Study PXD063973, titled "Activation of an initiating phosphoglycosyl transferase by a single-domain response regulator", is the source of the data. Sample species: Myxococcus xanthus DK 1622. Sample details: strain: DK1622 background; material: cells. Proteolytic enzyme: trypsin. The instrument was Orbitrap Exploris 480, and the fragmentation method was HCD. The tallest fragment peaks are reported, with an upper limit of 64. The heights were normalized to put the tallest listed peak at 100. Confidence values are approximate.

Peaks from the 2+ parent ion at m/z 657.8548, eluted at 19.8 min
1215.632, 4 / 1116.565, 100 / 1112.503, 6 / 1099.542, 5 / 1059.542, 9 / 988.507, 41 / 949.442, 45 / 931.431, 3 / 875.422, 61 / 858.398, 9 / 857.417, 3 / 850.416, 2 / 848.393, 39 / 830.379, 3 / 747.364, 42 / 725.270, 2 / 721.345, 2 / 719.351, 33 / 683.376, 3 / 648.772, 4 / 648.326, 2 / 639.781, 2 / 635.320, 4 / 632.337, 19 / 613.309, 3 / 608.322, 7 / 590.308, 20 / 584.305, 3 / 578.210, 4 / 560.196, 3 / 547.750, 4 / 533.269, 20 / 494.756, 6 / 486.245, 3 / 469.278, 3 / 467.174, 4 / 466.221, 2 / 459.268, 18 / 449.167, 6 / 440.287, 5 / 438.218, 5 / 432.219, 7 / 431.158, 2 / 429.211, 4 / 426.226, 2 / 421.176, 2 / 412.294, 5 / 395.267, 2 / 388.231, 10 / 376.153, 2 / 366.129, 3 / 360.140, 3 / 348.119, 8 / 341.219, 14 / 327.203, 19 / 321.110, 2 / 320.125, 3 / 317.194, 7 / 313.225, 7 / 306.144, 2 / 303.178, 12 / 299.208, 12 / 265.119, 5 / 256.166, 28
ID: VVGALQDVTEQR
P(correct): 0.99
Could also be: none
PTMs: none; Chemical formula: C55H95N17O20; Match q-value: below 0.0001; Protein's organism: Myxococcus xanthus
Interpreted peaks:
m/z 1116.565: y_10
m/z 875.422: y_7
m/z 747.364: y_6
m/z 988.507: y_8
m/z 256.166: b_3
m/z 533.269: y_4
m/z 632.337: y_5
m/z 327.203: b_4
m/z 341.219: int VGAL
m/z 299.208: a_4
m/z 303.178: y_2
m/z 1059.542: y_9
m/z 858.398: y_7-17
m/z 432.219: y_3
m/z 608.322: y_11^2
m/z 494.756: y_8^2
m/z 412.294: a_5
m/z 440.287: b_5
m/z 1099.542: y_10-17
m/z 438.218: y_7^2
m/z 429.211: y_7-18^2
m/z 1215.632: y_11
m/z 857.417: y_7-18
m/z 486.245: y_8-17^2
m/z 683.376: b_7